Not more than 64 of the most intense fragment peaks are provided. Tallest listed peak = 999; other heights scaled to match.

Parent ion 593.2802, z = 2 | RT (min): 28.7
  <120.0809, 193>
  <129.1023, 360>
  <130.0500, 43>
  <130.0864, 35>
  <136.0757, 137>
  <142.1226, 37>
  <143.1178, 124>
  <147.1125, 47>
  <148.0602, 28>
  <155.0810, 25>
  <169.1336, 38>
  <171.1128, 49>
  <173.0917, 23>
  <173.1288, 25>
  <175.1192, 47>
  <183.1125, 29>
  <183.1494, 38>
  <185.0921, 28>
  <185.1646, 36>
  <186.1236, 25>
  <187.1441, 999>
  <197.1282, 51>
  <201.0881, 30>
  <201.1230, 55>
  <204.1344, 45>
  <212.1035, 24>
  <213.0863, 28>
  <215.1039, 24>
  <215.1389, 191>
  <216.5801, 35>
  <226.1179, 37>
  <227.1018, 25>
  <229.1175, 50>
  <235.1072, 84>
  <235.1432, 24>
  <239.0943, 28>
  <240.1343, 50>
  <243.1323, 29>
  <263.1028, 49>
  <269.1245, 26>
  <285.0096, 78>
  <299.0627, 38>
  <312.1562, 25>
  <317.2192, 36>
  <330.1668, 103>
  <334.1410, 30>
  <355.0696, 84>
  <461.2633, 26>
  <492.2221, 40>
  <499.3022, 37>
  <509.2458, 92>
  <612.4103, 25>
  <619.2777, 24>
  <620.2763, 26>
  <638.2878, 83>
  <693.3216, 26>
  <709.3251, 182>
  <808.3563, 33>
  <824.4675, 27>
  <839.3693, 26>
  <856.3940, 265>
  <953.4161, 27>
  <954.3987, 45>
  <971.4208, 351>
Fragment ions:
y4: 509.2458
y5: 638.2878
y6: 709.3251
y7: 856.3940
y8: 971.4208
b2: 215.1389
b3: 330.1668
y4-NH3: 492.2221
y5-H2O: 620.2763
y7-NH3: 839.3693
y8-H2O: 953.4161
y8-NH3: 954.3987
b2-H2O: 197.1282
b3-H2O: 312.1562
a2: 187.1441
internal AE-CO: 173.0917
internal AE: 201.0881
internal LD-CO: 201.1230
internal LD: 229.1175
internal DF-CO: 235.1072
internal DF: 263.1028
internal DFA: 334.1410
Imm-F: 120.0809
Imm-Y: 136.0757
Interpretation: TLDFAERNGY, probability 0.99
Formula: C52H76N14O18 | Error: -0.3 ppm | Bond coverage: 5 of 9 | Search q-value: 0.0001 | Specificity: one end was not made by the enzyme | Order taken from the database: T1-L2, R7-Y10

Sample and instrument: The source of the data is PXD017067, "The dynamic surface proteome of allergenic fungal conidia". Experimental condition: organism: Alternaria alternata; material: resting conidia. The protease used was trypsin. Mass spectrometer used: Q Exactive.